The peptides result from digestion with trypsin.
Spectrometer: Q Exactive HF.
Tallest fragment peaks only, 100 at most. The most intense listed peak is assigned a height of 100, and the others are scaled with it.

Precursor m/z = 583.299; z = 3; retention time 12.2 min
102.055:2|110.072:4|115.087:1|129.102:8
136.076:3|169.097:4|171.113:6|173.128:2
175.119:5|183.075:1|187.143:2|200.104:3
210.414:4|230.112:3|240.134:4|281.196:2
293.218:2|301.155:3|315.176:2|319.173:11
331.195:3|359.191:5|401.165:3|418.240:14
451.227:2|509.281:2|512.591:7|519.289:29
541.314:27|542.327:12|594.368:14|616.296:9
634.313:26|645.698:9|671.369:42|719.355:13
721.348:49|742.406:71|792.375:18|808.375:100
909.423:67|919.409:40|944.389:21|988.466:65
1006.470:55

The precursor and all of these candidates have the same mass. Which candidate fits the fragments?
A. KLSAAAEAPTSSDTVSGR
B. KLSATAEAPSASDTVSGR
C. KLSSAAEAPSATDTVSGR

Option A. Matches (b and y ions) = 12 for A, 7 for B and 5 for C.

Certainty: near certain
What each peak is:
  175.119 y1+
  319.173 y3+
  418.240 y4+
  519.289 y5+
  634.313 y6+
  721.348 y7+
  808.375 y8+
  909.423 y9+
  1006.470 y10+
  542.327 b6+
  671.369 b7+
  742.406 b8+
  616.296 y6-H2O+
  988.466 y10-H2O+
  169.097 internal AP
  230.112 internal SAA
  102.055 imm. E